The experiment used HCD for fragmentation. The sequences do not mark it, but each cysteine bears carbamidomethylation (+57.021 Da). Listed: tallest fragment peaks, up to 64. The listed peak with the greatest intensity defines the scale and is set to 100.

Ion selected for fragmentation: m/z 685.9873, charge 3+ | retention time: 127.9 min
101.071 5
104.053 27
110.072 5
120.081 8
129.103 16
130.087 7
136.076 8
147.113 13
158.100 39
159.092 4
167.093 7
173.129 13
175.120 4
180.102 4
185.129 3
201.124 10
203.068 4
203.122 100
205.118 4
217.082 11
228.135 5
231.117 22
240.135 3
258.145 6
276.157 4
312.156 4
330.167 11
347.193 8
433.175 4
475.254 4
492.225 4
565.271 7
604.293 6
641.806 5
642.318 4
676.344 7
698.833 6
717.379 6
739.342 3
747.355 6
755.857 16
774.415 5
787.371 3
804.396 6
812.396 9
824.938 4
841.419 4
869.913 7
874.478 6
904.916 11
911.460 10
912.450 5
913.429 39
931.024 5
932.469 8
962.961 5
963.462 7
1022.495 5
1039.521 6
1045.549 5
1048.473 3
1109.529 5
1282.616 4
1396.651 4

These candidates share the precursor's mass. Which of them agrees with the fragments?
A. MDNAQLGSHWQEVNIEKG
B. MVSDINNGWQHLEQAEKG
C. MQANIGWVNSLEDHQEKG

MVSDINNGWQHLEQAEKG, listed as B. Series b and y, matched ions: 2 for A, 15 for B and 2 for C.

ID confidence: confident, 99%
Peaks accounted for:
101.071	imm(Q)
104.053	imm(M)
110.072	imm(H)
159.092	imm(W)
167.093	y3++
203.068	int SD
203.122	a2
228.135	int IN
231.117	b2
240.135	int EK-H2O
258.145	int EK
433.175	b4
604.293	y10-H2O++
641.806	y11++
698.833	y12++
747.355	y13-NH3++
755.857	y13++
774.415	y7
812.396	y14++
869.913	y15++
904.916	y16-NH3++
911.460	y8
913.429	y16++
962.961	y17++
963.462	y17++ iso1
1022.495	y9-NH3
1039.521	y9
1282.616	y11
1396.651	y12